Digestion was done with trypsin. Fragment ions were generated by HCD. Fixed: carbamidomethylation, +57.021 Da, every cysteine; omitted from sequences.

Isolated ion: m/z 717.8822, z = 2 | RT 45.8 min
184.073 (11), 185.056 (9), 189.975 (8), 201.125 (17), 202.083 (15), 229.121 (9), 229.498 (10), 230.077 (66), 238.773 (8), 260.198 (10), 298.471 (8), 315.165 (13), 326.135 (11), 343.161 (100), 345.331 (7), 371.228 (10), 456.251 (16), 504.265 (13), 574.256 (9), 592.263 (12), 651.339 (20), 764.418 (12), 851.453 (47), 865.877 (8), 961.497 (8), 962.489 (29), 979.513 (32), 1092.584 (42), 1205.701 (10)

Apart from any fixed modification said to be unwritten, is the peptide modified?
Nope.

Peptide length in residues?
Residues: 12.

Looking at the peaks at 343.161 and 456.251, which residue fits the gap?
The peaks are 113.090 apart, matching leucine or isoleucine (L/I) with residue mass 113.084.

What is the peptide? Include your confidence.
  NDLLQSLFDEIK (near certain)

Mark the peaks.
343.16 b3, 230.08 b2, 851.45 y7, 1092.58 y9, 979.51 y8, 962.49 y8-NH3, 651.34 y5, 201.13 int. SL, 456.25 b4, 202.08 a2, 315.17 a3, 504.27 y4, 764.42 y6, 326.14 b3-NH3, 1205.70 y10, 260.20 y2, 371.23 y3-H2O, 229.12 int. DL, 961.50 y8-H2O

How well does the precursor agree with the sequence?
Taking 717.8774 as the calculated m/z, the error equals +6.7 ppm.

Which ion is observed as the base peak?
m/z 343.161 is assigned as b3, that is, the first 3 residues (NDL), charge 1+.

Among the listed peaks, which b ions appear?
b2, b3 and b4.

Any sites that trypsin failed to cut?
Count: 0.